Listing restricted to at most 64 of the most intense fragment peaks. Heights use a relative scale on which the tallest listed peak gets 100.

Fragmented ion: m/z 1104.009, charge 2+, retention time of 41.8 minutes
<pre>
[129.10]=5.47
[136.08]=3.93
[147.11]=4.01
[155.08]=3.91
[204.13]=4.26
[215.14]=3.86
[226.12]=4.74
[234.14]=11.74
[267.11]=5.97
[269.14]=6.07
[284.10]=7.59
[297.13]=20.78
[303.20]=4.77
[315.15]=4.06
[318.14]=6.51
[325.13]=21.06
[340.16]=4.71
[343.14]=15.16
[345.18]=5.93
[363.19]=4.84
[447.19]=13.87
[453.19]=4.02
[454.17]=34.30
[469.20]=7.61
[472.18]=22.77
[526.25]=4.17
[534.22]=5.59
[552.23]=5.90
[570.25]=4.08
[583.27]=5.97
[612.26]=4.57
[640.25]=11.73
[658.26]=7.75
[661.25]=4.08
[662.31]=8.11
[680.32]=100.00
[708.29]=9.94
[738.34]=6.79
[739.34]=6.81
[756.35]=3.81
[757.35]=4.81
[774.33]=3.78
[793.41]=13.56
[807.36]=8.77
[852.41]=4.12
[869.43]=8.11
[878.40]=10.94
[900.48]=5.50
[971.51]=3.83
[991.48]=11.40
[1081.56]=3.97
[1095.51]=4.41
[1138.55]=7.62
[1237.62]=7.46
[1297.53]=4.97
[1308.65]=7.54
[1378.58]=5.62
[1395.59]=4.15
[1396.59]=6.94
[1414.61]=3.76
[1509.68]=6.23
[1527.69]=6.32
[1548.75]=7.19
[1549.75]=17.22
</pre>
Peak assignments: 147.11 -> y1 +K; 234.14 -> y2 +S; 363.19 -> y3 +E; 526.25 -> y4 +Y; 583.27 -> y5 +G; 680.32 -> y6 +P; 793.41 -> y7 +I; 1548.75 -> y14; 1414.61 -> b11; 1527.69 -> b12 +I; 129.10 -> y1-H2O; 345.18 -> y3-H2O; 1297.53 -> b10-H2O; 1396.59 -> b11-H2O; 1509.68 -> b12-H2O; 318.14 -> PGY internal; 340.16 -> PQN internal; 447.19 -> PGYE internal; 453.19 -> HEW internal; 469.20 -> PQNE internal; 534.22 -> PGYES internal; 570.25 -> PQNET internal; 136.08 -> imm. Y
Assignment: (carb)-YHEWPQNETSVIPGYESK [0.30]
Neutral mass: 2206.003 Da

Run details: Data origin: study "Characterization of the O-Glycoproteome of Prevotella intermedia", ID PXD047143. The sample under study is from Prevotella intermedia ATCC 25611 = DSM 20706. The sample: strain: ATCC 25611. The digestion used trypsin. Acquisition was done on Orbitrap Fusion Lumos.